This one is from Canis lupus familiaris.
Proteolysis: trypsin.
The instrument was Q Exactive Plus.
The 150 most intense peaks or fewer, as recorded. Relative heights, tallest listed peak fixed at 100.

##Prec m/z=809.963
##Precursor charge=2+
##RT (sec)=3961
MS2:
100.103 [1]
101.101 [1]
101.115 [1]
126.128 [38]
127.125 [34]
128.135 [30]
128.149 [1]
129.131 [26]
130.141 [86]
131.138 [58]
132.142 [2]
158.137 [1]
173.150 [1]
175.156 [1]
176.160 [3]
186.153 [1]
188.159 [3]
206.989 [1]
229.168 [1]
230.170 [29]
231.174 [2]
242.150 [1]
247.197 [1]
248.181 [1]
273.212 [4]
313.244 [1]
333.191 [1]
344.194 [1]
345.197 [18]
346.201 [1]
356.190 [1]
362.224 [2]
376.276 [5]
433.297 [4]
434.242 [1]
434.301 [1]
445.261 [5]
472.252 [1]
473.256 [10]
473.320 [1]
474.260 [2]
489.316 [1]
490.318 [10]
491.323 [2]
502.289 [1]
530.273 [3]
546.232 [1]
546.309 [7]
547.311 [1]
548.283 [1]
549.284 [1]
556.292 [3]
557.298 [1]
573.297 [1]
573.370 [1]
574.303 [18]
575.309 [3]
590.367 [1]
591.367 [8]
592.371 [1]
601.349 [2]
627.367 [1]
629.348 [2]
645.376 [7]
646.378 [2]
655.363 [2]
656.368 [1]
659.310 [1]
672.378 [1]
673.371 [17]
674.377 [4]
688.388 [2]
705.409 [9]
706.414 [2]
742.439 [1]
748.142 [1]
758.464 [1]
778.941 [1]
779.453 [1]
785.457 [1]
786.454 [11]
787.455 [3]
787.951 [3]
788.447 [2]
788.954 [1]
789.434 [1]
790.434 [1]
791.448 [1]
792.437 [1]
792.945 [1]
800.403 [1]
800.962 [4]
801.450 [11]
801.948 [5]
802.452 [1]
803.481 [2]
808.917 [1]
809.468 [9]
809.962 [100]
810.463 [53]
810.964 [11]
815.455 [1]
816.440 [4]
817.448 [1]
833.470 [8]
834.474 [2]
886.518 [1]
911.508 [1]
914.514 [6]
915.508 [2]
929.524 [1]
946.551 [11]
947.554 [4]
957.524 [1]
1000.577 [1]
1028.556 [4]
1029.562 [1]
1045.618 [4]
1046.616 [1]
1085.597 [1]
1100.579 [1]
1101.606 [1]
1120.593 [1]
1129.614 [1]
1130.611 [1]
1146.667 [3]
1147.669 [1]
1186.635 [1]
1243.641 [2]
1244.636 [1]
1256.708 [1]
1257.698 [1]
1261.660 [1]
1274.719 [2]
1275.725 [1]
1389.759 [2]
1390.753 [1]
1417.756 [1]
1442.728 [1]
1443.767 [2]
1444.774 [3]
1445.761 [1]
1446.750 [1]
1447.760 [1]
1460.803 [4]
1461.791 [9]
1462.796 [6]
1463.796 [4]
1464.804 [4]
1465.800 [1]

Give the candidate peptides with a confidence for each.
[+229.1629]-DQTVLQNTGGK[+229.1629], 99%

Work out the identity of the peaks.
809.962 = precursor++, 130.141 = reporter ion, 131.138 = reporter ion, 810.463 = precursor++ isotope, 126.128 = reporter ion, 127.125 = reporter ion, 128.135 = reporter ion, 230.170 = whole tag, 129.131 = reporter ion, 345.197 = b1, 574.303 = b3, 673.371 = b4, 810.964 = precursor++ 2nd isotope, 786.454 = b5, 801.450 = precursor-NH3++, 946.551 = y7, 473.256 = b2, 490.318 = y3, 705.409 = y5, 833.470 = y6, 591.367 = y4, 546.309 = a3, 645.376 = a4, 914.514 = b6, 376.276 = y1, 445.261 = a2, 801.948 = precursor-NH3++ isotope, 433.297 = y2, 1045.618 = y8, 1028.556 = b7, 800.962 = precursor-H2O++, 816.440 = y6-NH3, 674.377 = b4 isotope, 947.554 = y7 isotope, 787.455 = b5 isotope, 556.292 = b3-H2O, 1146.667 = y9, 575.309 = b3 isotope, 655.363 = b4-H2O, 1274.719 = y10, 688.388 = y5-NH3, 706.414 = y5 isotope, 132.142 = reporter ion isotope, 629.348 = y10-NH3++, 231.174 = whole tag isotope, 474.260 = b2 isotope, 834.474 = y6 isotope, 491.323 = y3 isotope, 646.378 = a4 isotope, 1243.641 = b10, 1129.614 = b8, 346.201 = b1 isotope, 1147.669 = y9 isotope, 592.371 = y4 isotope, 817.448 = y6-NH3 isotope, 815.455 = y6-H2O, 1257.698 = y10-NH3, 1046.616 = y8 isotope, 242.150 = LQ internal, 1029.562 = b7 isotope, 1275.725 = y10 isotope, 886.518 = a6, 802.452 = precursor-NH3++ 2nd isotope, 758.464 = a5, 929.524 = y7-NH3, 434.301 = y2 isotope, 1130.611 = b8 isotope, 547.311 = a3 isotope, 656.368 = b4-H2O isotope, 1101.606 = a8, 1244.636 = b10 isotope, 1186.635 = b9, 557.298 = b3-H2O isotope, 1256.708 = y10-H2O, 356.190 = LQN internal